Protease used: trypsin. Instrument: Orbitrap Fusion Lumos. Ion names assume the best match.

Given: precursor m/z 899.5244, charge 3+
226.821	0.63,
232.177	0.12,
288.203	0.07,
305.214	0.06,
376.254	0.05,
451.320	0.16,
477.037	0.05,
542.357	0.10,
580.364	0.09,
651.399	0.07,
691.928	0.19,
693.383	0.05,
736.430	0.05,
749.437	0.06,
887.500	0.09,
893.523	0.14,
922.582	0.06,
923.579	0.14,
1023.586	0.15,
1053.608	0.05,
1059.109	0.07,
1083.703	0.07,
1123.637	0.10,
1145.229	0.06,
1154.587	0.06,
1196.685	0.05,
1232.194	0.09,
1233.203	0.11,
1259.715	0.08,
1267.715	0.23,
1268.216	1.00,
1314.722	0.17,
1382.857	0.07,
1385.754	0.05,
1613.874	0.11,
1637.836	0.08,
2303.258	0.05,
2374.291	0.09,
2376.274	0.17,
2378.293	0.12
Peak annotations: 451.320 y1 +K[TMTpro], 580.364 y2 +E, 651.399 y3 +A, 1083.703 y4 +K[TMTpro], 542.357 y4++, 1382.857 y7 +AVE, 691.928 y7++, 749.437 y8++ +D, 887.500 y10++ +FE, 376.254 b1 +[TMTpro]-A, 923.579 b3 +K[TMTpro]D, 1314.722 b6 +FED, 1385.754 b7 +A, 693.383 b7++, 1613.874 b9 +VE, 1023.586 b10++ +K[TMTpro], 1059.109 b11++ +A, 1123.637 b12++ +E, 893.523 prec-H2O+++, 305.214 tag ion
Likeliest peptide: [TMTpro]-AK[TMTpro]DFEDAVEK[TMTpro]AEK[TMTpro]
Estimated probability: 0.99
Competing matches: none found
Monoisotopic mass: 2695.5539 Da | Matched intensity: 39% | Backbone bonds with an ion: 9 of 12 | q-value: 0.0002 | Neutral mass: 2695.551 Da | Residues the ladder does not order: K2-D3, F4-E5, V8-E9